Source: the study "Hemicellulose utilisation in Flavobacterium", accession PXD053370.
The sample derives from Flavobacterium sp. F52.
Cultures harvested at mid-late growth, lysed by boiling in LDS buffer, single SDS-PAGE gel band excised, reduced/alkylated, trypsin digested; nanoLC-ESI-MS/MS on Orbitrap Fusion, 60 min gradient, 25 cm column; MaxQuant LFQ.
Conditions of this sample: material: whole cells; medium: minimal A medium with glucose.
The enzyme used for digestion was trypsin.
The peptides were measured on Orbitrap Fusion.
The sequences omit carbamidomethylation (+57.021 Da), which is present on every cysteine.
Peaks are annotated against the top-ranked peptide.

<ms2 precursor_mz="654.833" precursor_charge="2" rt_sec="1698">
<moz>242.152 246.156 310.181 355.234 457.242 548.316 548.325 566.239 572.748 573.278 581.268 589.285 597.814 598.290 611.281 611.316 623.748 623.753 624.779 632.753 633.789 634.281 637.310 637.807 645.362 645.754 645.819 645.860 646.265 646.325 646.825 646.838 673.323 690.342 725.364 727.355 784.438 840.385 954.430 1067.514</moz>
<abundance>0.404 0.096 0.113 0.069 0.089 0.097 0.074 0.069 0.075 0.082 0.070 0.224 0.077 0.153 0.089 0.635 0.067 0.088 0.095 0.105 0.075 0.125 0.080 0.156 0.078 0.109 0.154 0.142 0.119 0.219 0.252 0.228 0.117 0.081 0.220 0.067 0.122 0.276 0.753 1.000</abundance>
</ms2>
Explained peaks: y2+ = 310.181 | y3+ = 457.242 | y5+ = 611.316 | y6+ = 725.364 | y7+ = 840.385 | y8+ = 954.430 | y9+ = 1067.514 | y10++ = 598.290 | b2+ = 242.152 | b3+ = 355.234 | y10-H2O++ = 589.285 | precursor-H2O++ = 645.819 | precursor-NH3++ = 646.325 | precursor-NH3++ isotope = 646.825
Rank 1: LQINDNPGFYK (confident)
PTMs: none | Chemical formula: C60H89N15O18 | Monoisotopic mass: 1307.6510 Da | Intensity explained: 64% | Order not shown by the fragments: P7-G8, Y10-K11